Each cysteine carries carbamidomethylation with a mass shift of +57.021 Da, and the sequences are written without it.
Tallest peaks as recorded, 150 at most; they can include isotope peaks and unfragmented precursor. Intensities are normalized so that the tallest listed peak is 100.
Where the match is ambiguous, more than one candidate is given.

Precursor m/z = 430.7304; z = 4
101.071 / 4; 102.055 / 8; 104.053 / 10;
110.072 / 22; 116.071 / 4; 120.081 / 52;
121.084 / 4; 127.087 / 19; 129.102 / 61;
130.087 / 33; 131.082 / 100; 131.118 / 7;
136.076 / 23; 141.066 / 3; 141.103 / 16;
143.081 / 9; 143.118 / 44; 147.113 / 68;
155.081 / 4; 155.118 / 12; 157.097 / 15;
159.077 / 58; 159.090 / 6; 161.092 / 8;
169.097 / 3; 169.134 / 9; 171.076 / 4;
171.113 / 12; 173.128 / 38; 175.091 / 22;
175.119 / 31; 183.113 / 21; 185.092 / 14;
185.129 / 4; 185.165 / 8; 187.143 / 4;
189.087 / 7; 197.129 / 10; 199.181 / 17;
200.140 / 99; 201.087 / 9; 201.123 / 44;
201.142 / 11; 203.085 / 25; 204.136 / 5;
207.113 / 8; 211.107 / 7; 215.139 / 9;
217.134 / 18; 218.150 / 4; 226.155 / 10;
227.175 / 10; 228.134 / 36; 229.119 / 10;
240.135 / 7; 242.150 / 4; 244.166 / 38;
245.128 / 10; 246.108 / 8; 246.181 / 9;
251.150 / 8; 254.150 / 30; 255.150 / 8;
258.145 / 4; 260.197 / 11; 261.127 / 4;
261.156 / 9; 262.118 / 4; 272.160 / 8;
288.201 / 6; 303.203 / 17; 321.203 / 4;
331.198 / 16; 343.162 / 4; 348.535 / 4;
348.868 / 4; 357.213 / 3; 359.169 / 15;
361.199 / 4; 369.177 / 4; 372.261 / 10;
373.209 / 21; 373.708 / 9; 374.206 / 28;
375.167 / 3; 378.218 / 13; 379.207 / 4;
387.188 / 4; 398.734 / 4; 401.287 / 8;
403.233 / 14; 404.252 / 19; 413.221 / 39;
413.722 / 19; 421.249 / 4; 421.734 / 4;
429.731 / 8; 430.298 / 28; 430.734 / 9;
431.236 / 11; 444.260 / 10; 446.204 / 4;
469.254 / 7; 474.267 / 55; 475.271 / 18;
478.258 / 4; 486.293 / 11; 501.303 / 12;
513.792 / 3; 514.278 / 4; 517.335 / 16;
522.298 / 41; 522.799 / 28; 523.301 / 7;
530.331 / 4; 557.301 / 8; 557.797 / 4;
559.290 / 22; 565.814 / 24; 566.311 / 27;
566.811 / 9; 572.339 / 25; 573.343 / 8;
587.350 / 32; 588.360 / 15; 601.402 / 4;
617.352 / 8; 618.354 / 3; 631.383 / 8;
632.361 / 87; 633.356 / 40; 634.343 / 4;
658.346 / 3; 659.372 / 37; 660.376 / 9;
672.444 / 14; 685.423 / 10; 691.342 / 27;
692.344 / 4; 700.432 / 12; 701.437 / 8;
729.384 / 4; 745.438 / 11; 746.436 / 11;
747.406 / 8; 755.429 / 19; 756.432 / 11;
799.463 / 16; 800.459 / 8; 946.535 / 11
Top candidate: ESSKSASPFNLAEKPK (confidence 0.99)
PTMs: none
Chemical formula: C75H122N20O26
Calculated monoisotopic mass: 1718.8839 Da
Precursor mass error: +5.0 ppm
Matched intensity: 23%
Source protein: Proteasome adapter and scaffold protein ECM29 (ECPAS, Q5VYK3)
Precursor neutral mass: 1718.892 Da
Stretches of unproven order: E1-A6
Fragment assignments: 102.055 -> a1; 120.081 -> F immonium; 121.084 -> F immonium isotope; 129.102 -> y1-H2O; 130.087 -> y1-NH3; 147.113 -> y1; 189.087 -> a2; 226.155 -> y2-H2O; 242.150 -> y4-H2O++; 244.166 -> y2; 348.535 -> y9+++; 348.868 -> y9+++ isotope; 372.261 -> y3; 501.303 -> y4; 522.298 -> y9++; 522.799 -> y9++ isotope; 523.301 -> y9++ 2nd isotope; 557.301 -> y10-NH3++; 557.797 -> y10-NH3++ isotope; 565.814 -> y10++; 566.311 -> y10++ isotope; 566.811 -> y10++ 2nd isotope; 572.339 -> y5; 573.343 -> y5 isotope; 685.423 -> y6; 799.463 -> y7; 800.459 -> y7 isotope; 946.535 -> y8

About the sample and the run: The biological source of the sample is Homo sapiens. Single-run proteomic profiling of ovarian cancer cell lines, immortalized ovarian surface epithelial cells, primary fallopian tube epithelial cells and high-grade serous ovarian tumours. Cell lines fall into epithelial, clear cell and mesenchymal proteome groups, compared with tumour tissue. Experimental condition: material: cell line; strain: TOV112DR. Fragmentation type: HCD.